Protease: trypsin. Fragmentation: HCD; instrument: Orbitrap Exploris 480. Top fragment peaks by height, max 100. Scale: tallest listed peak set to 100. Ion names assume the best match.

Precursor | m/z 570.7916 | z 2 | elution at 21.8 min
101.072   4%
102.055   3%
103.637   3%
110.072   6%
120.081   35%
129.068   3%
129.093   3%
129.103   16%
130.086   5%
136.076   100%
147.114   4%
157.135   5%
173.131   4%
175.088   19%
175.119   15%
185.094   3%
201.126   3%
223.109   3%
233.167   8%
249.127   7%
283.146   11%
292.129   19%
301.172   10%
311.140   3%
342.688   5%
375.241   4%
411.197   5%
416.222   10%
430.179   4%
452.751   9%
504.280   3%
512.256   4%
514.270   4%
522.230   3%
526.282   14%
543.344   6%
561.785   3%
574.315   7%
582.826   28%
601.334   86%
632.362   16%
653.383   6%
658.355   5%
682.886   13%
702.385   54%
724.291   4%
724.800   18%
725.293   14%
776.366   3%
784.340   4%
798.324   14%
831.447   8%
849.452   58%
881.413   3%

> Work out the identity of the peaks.
175.119 [y1+] | 375.241 [y3+] | 504.280 [y4+] | 601.334 [y5+] | 301.172 [y5++] | 702.385 [y6+] | 849.452 [y7+] | 129.068 [b2+] | 292.129 [b3+] | 342.688 [y6-H2O++] | 831.447 [y7-H2O+] | 416.222 [y7-H2O++] | 522.230 [b5-H2O+] | 101.072 [a2+] | 561.785 [p-H2O++] | 173.131 [int TV-CO] | 201.126 [int TV] | 249.127 [int FT] | 283.146 [int YF-CO] | 311.140 [int YF] | 102.055 [immonium E] | 120.081 [immonium F] | 136.076 [immonium Y]

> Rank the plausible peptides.
AGYFTPETVR (confident)

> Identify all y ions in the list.
y1, y3, y4, y5, y6 and y7.

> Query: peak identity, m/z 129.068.
Peak m/z 129.068 -> b2+: the first 2 residues (AG), charge 1+.

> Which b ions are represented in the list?
b2 and b3.

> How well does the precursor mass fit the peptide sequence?
Theoretical m/z 570.7878; mass error +6.6 ppm.